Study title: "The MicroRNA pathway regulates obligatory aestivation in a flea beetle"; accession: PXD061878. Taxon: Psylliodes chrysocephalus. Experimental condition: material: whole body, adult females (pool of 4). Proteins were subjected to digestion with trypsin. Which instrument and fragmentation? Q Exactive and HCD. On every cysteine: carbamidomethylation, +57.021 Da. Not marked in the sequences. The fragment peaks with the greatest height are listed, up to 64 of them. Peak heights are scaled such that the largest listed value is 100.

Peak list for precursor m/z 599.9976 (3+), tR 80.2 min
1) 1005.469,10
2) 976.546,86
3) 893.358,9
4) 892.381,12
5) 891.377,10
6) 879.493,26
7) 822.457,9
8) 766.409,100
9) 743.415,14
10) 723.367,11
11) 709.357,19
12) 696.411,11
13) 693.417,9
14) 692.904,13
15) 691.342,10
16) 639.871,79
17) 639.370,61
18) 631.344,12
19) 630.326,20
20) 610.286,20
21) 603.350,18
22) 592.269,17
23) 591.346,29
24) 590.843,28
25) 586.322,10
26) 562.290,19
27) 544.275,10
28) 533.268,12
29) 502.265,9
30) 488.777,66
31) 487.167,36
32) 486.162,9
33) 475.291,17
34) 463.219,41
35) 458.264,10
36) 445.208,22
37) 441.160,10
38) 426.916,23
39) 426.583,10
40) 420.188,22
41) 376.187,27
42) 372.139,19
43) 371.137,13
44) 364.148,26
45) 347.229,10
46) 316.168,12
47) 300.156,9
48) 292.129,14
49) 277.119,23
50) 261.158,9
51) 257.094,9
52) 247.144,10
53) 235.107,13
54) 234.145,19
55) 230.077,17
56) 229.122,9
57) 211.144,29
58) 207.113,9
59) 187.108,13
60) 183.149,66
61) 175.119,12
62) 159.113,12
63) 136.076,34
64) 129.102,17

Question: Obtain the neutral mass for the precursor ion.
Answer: 1796.971 Da, the result of (m/z minus 1.00728) times 3.

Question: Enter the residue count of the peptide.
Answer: The peptide has 15 residues.

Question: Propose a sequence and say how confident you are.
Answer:
- VSFEVFLPIYQQISK (0.99)

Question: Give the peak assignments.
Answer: 234.145: y2, 347.229: y3, 475.291: y4, 603.350: y5, 766.409: y6, 879.493: y7, 976.546: y8, 488.777: y8²⁺, 187.108: b2, 463.219: b4, 562.290: b5, 709.357: b6, 129.102: y1-H2O, 458.264: y4-NH3, 586.322: y5-NH3, 316.168: b3-H2O, 445.208: b4-H2O, 544.275: b5-H2O, 691.342: b6-H2O, 159.113: a2, 364.148: int(SFE), 376.187: int(FEV), 420.188: int(YQQ), 502.265: int(PIYQ), 630.326: int(PIYQQ), 136.076: immonium Y

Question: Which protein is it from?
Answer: EF-hand domain-containing protein (PSYICH_LOCUS14015, A0A9P0DCN2), residues 61 to 75.